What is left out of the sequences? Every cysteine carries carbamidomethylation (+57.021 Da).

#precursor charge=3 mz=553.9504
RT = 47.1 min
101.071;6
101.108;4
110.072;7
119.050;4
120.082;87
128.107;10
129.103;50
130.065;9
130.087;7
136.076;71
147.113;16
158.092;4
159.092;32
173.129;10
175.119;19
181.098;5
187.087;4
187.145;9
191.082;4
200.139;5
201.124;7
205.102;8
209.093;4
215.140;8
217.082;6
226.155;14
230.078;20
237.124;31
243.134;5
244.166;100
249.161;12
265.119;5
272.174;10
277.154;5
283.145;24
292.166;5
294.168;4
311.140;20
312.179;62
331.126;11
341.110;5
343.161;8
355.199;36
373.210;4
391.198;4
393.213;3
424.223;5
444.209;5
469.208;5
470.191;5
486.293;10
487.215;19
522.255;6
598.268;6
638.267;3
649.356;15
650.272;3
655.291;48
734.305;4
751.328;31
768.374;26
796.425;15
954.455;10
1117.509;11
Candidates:
* TYKENDIFYIEPK (0.99)
PTMs: none; Molecular formula: C78H114N16O24; Monoisotopic mass: 1658.8192 Da; Error: +6.1 ppm; Share of listed intensity explained: 63%
Peaks accounted for:
mz,ion
147.113,y1
244.166,y2
373.210,y3
486.293,y4
649.356,y5
796.425,y6
265.119,b2
393.213,b3
522.255,b4
751.328,b6
129.103,y1-18
130.087,y1-17
226.155,y2-18
355.199,y3-18
734.305,b6-17
237.124,a2
215.140,IE-28 internal
230.078,ND internal
243.134,IE internal
249.161,YI-28 internal
277.154,YI internal
283.145,FY-28 internal
292.166,YK internal
311.140,FY internal
343.161,NDI internal
424.223,IFY internal
487.215,KEND internal
101.108,imm K
120.082,imm F
136.076,imm Y
Likely also present: VTDNLYWIGGNDHR, charge 3, m/z 553.93; its peaks: y1 175.119, b2 201.124, y2 312.179, y5 598.268, y6 655.291, y7 768.374, y8 954.455

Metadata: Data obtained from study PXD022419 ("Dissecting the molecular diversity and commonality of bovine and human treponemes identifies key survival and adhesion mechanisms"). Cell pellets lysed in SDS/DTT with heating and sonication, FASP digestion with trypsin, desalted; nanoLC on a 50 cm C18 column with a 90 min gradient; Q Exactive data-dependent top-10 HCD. Experimental condition: material: cell pellet. Proteins were digested with trypsin. Source instrument: Q Exactive.